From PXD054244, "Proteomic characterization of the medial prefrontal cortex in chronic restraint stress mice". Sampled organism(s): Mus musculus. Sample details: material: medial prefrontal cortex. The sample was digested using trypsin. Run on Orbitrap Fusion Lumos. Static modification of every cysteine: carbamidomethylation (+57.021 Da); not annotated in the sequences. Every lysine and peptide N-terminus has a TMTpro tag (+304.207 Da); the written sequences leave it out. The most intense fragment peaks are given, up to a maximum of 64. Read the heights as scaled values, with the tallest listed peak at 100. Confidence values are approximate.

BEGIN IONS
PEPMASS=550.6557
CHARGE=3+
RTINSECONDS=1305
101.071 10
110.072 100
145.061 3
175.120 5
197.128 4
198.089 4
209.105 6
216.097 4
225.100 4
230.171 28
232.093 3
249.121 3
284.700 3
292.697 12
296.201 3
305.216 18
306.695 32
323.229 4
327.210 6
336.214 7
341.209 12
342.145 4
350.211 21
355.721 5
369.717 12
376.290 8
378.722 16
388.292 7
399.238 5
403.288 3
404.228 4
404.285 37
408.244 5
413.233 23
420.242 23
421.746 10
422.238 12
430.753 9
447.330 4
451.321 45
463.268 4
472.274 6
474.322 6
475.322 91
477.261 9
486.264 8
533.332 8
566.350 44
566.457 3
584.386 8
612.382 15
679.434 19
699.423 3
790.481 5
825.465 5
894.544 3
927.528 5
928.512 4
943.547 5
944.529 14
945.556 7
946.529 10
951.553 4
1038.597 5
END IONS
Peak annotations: 451.321 -> y1; 566.350 -> y2; 679.434 -> y3; 951.553 -> y6; 404.285 -> b1; 475.322 -> b2; 612.382 -> b3; 306.695 -> b3++; 350.211 -> b4++; 378.722 -> b5++; 422.238 -> b6++; 486.264 -> b7++; 341.209 -> b4-H2O++; 369.717 -> b5-H2O++; 825.465 -> b6-H2O; 413.233 -> b6-H2O++; 477.261 -> b7-H2O++; 376.290 -> a1; 447.330 -> a2; 584.386 -> a3; 145.061 -> SG internal; 198.089 -> SQ-H2O internal; 209.105 -> AH internal; 216.097 -> SQ internal; 225.100 -> HS internal; 232.093 -> SGS internal; 101.071 -> Q immonium; 110.072 -> H immonium; 305.216 -> intact tag
Peptide call: VAHSGSQIDK - near certain, 99%
Modified residues: only the fixed ones; Elemental formula: C59[13C]14H122N16[15N]4O22; Theoretical neutral mass: 1648.9394 Da; Mass error: +3.6 ppm; Explained intensity: 71%; Bond coverage: 9 of 9; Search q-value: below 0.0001; Species: Mus musculus; Precursor neutral mass: 1648.945 Da